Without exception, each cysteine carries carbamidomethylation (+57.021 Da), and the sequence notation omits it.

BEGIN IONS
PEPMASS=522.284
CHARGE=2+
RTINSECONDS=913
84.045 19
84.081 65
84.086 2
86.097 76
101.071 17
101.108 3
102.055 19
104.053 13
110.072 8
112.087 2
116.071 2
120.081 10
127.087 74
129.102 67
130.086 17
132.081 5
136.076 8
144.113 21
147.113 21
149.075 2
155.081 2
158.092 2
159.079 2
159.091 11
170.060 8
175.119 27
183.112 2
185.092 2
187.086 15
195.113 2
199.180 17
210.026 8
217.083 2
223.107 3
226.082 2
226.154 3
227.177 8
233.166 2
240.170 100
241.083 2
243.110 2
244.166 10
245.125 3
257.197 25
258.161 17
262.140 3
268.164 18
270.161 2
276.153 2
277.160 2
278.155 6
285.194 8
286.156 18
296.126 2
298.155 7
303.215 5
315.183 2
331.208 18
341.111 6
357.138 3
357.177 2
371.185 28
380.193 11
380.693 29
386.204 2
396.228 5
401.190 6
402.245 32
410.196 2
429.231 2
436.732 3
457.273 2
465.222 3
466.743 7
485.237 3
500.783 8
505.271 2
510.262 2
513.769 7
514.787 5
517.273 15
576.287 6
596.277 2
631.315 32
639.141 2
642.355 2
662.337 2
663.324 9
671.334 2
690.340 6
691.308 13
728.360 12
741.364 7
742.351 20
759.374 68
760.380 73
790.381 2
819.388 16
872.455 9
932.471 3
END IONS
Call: (carb)-KIQNDAGVR
Chance of being right: 98%
Runners-up: none found
Chemical formula: C42H74N16O15; Theoretical neutral mass: 1042.5520 Da; Matched intensity: 42%; Bond coverage: 7 of 8; Observed mass: 1042.553 Da
Annotation: 84.045 -> imm(Q-NH3); 84.081 -> imm(K-NH3); 86.097 -> imm(L/I); 101.071 -> imm(Q); 101.108 -> imm(K); 112.087 -> imm(R-NH3); 144.113 -> a1; 158.092 -> y1-NH3; 175.119 -> y1; 257.197 -> a2; 268.164 -> b2-NH3; 285.194 -> b2; 331.208 -> y3; 371.185 -> y7-H2O²⁺; 380.193 -> y7²⁺; 396.228 -> b3-NH3; 402.245 -> y4; 436.732 -> y8²⁺; 510.262 -> b4-NH3; 513.769 -> precursor-NH3²⁺; 517.273 -> y5; 631.315 -> y6; 741.364 -> y7-H2O; 742.351 -> y7-NH3; 759.374 -> y7; 872.455 -> y8

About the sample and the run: Sample species: Homo sapiens. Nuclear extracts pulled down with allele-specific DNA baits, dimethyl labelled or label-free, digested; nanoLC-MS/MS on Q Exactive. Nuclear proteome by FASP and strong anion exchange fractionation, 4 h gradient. Experimental condition: strain: LoVo. The protease used was trypsin. Which fragmentation method? HCD.